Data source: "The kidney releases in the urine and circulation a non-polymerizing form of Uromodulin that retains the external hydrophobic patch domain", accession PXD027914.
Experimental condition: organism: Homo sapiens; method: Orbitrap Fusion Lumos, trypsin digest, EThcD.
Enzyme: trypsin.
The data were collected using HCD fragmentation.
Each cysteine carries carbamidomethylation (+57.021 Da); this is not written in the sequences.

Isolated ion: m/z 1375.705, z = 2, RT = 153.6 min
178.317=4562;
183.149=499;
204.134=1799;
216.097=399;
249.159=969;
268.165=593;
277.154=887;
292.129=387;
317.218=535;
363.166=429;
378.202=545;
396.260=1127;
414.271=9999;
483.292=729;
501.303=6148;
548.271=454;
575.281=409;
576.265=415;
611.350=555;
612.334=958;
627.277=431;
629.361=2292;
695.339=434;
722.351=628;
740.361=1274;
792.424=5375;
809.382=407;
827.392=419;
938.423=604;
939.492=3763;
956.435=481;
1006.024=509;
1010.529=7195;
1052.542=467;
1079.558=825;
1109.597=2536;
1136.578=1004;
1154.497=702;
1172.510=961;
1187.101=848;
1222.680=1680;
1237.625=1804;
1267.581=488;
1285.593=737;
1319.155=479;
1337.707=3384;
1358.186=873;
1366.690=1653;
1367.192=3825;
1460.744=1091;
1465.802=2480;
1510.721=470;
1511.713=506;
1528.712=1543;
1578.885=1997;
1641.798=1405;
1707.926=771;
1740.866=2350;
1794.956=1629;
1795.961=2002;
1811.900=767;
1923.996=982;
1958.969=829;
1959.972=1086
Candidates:
1) LYTTNFSESELKDLVAFYQSPLGK [99%]
Elemental formula: C127H192N28O40 | Share of listed intensity explained: 90% | Bond coverage: 22 of 23 | Measured neutral mass: 2749.395 Da | Residues whose order the peaks leave open: G23-K24
Assigned peaks: 414.271 -> y4, 1010.529 -> y9, 501.303 -> y5, 792.424 -> y7, 1367.192 -> p-NH3++, 939.492 -> y8, 1337.707 -> y12, 1109.597 -> y10, 1465.802 -> y13, 1740.866 -> b15, 629.361 -> y6, 1795.961 -> y16 iso1, 1578.885 -> y14, 1237.625 -> y22++, 204.134 -> y2, 1222.680 -> y11, 1366.690 -> p-H2O++, 1794.956 -> y16, 1528.712 -> b13, 1641.798 -> b14, 740.361 -> b6, 396.260 -> y4-H2O, 1959.972 -> b17 iso1, 1136.578 -> y20++, 1923.996 -> y17, 249.159 -> a2, 1172.510 -> b10, 612.334 -> y6-NH3, 277.154 -> b2, 1187.101 -> y21++, 1958.969 -> b17, 1079.558 -> y19++, 1707.926 -> y15, 1811.900 -> b16, 1285.593 -> b11, 483.292 -> y5-H2O, 1154.497 -> b10-H2O, 722.351 -> b6-H2O, 938.423 -> b8-H2O, 268.165 -> int. PLG, 611.350 -> y6-H2O, 378.202 -> b3, 317.218 -> y3, 1006.024 -> y18++, 1267.581 -> b11-H2O, 956.435 -> b8, 1319.155 -> y23++, 363.166 -> int. TNF, 827.392 -> b7, 576.265 -> b5-NH3, 575.281 -> b5-H2O, 809.382 -> b7-H2O, 216.097 -> int. TN, 292.129 -> int. YQ